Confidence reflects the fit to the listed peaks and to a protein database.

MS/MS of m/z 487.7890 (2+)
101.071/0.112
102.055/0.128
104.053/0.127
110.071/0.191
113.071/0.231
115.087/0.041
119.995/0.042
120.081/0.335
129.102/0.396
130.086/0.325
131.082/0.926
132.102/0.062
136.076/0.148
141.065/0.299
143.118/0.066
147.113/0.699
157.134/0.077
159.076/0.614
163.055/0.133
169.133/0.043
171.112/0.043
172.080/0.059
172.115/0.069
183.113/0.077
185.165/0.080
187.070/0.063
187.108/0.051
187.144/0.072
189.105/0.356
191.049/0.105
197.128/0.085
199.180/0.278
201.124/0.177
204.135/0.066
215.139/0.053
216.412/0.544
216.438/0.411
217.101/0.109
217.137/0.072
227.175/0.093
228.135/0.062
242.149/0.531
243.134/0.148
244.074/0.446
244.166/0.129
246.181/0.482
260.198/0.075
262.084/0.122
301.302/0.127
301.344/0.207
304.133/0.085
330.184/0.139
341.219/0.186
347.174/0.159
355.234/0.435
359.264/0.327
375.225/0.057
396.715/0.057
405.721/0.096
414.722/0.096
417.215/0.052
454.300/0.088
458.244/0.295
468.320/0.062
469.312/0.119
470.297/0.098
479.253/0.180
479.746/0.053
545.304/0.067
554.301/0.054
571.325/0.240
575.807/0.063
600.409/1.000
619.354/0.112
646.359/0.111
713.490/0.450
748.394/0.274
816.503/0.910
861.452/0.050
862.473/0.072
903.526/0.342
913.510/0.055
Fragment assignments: 147.113 -> y_1+ +K, 246.181 -> y_2+ +V, 359.264 -> y_3+ +L, 244.166 -> y_4++ +Q, 600.409 -> y_5+ +L, 713.490 -> y_6+ +I, 816.503 -> y_7+ +C, 903.526 -> y_8+ +S, 159.076 -> b_2+ +AS, 262.084 -> b_3+ +C, 129.102 -> y_1-H2O+, 130.086 -> y_1-NH3+, 469.312 -> y_4-H2O+, 470.297 -> y_4-NH3+, 141.065 -> b_2-H2O+, 244.074 -> b_3-H2O+, 131.082 -> a_2+, 163.055 -> int SC-CO, 189.105 -> int CI-CO, 191.049 -> int SC, 199.180 -> int IL-CO, 217.101 -> int CI, 227.175 -> int IL, 242.149 -> int LQ, 304.133 -> int SCI, 330.184 -> int CIL, 341.219 -> int QLV, 355.234 -> int ILQ, 417.215 -> int SCIL, 454.300 -> int LQLV, 458.244 -> int CILQ, 468.320 -> int ILQL, 101.071 -> imm. Q
Suggested sequence: ASCILQLVK
Probability: 99%
Modified residues: none
Formula: C43H79N11O12S
Theoretical neutral mass: 973.5630 Da
Bond coverage: 8 of 8
Source protein: AP-3 complex subunit delta-1 (Ap3d1, O54774)
Position in protein: 572-580
Species: Mus musculus
Measured neutral mass: 973.563 Da
Order not fixed by the main ion series: none

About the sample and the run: The sample was taken from Mus musculus. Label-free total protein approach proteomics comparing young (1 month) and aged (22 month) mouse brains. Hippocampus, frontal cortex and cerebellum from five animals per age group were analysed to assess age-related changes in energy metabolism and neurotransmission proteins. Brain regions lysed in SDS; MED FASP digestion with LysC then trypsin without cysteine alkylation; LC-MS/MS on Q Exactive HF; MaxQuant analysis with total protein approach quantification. Sample details: strain: C57BL/10J; extract: SDS lysate, MED FASP LysC and trypsin digest. Digestion was done with trypsin. Spectra were acquired by HCD fragmentation; the instrument was Q Exactive HF.